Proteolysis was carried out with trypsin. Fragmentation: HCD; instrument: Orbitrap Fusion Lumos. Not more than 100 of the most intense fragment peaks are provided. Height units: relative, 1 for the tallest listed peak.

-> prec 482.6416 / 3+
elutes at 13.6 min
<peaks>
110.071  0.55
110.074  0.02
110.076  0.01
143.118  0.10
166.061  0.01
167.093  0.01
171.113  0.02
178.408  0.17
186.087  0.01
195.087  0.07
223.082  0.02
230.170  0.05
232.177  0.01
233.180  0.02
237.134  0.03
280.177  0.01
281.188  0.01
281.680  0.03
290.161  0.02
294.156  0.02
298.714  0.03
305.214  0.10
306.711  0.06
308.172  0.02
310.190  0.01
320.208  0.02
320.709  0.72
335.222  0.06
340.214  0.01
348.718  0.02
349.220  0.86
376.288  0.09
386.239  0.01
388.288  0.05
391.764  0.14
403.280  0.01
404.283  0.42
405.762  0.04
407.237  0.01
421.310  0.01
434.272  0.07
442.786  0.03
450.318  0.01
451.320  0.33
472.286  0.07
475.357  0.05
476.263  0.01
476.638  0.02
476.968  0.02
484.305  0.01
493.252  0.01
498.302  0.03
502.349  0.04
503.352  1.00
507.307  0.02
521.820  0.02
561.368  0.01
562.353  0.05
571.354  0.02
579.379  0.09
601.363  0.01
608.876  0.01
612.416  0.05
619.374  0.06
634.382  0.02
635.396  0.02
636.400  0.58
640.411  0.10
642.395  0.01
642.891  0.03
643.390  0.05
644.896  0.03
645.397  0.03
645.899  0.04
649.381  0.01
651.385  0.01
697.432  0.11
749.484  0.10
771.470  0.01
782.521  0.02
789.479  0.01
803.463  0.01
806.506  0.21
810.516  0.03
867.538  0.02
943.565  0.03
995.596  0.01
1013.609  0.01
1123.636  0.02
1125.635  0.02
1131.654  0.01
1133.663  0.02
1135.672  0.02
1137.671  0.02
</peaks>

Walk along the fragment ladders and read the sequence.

The neutral mass is 1444.903 Da for the 3+ precursor at m/z 482.6416.

Start at 19.018 (water plus a proton) and follow the y series from the C-terminus:
y1 451.320: +432.302 = K(+304.21)
y2 579.379: +128.059 = Q
y4 806.506: +227.127 = tentatively A + R, or L/I + N, or Q + V, order unknown
y5 943.565: +137.059 = H
Mass difference, last y ion to MH+: 502.35 = a gap consistent with V + V, after taking off the terminal +304.21

We read the b series from the N-terminus, starting from a proton (1.007):
b1 404.283: +403.276 = V with the terminal +304.21
b2 503.352: +99.069 = V
b3 640.411: +137.059 = H
b5 867.538: +227.127 = tentatively A + R, or L/I + N, or Q + V, order unknown
b6 995.596: +128.058 = Q
How far from the last b ion to MH+ minus water? 432.30 = K(+304.21)

These singly charged ions give only part of the sequence: [+304.2071]-VVH[gap 227.127]QK[+304.2071].

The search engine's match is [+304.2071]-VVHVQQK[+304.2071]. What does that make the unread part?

- VQ: calculated 227.127, observed 227.127
Calculated mass 1444.901 Da; observed 1444.903 Da.

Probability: 0.95
Identified fragments:
503.352,b2
320.709,b3 2+
110.071,imm(H)
404.283,b1
451.320,y1
806.506,y4
640.411,b3
305.214,whole tag
579.379,y2
376.288,a1
472.286,y5 2+
434.272,b5 2+
562.353,y2-NH3
612.416,a3
475.357,a2
281.680,y2-NH3 2+
943.565,y5
237.134,int VH
498.302,b6 2+
521.820,y6 2+
867.538,b5
476.968,prec-NH3 3+
476.638,prec-H2O 3+
995.596,b6
789.479,y4-NH3
493.252,int HVQQ
561.368,y2-H2O